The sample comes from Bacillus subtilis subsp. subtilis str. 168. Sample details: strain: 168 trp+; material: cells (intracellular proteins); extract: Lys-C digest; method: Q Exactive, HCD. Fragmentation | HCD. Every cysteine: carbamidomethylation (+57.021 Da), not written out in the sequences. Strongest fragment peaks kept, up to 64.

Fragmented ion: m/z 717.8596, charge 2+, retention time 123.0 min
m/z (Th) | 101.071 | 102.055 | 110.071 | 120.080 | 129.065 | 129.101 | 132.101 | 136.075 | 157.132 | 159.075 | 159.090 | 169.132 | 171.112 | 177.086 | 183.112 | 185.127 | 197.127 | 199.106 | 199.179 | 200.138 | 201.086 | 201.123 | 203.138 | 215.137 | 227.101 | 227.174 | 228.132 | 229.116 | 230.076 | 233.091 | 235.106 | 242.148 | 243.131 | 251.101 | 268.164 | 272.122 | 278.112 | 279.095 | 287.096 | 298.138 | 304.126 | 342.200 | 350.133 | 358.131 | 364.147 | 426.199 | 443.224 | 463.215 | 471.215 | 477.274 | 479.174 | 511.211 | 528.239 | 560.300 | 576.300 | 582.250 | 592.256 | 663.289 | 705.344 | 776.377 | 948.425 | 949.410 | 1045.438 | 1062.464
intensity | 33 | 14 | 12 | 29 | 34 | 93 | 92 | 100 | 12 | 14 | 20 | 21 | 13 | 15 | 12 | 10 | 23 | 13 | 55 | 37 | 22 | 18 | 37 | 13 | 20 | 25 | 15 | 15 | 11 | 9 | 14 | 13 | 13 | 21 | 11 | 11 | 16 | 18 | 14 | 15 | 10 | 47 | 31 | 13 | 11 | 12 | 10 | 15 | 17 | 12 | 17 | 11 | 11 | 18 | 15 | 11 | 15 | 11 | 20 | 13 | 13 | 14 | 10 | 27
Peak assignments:
  132.101 y1 +L
  203.138 y2 +A
  227.174 b2 +LL
  342.200 b3 +D
  576.300 b5 +YA
  705.344 b6 +E
  776.377 b7 +A
  948.425 b9 +GD
  1062.464 b10 +N
  185.127 y2-H2O
  242.148 y3-H2O
  1045.438 b10-NH3
  199.179 a2
  272.122 int. AEA
  287.096 int. GDN
  350.133 int. DYA
  358.131 int. AGDN
  364.147 int. YAE
  463.215 int. LDYA
  479.174 int. DYAE
  102.055 imm. E
  136.075 imm. Y
Putative IDs: {"LLDYAEAGDNIGAL": "confident"}
PTMs: none; Elemental formula: C63H99N15O23; Calculated monoisotopic mass: 1433.7038 Da; Precursor error: +0.6 ppm; Share of listed intensity explained: 44%; Protein: Elongation factor Tu (tuf, P33166); Residues: 267-280; Neutral mass: 1433.705 Da; Termini: one end was not made by the enzyme; Residues whose order the peaks leave open: Y4-A5, G8-D9, I11-G12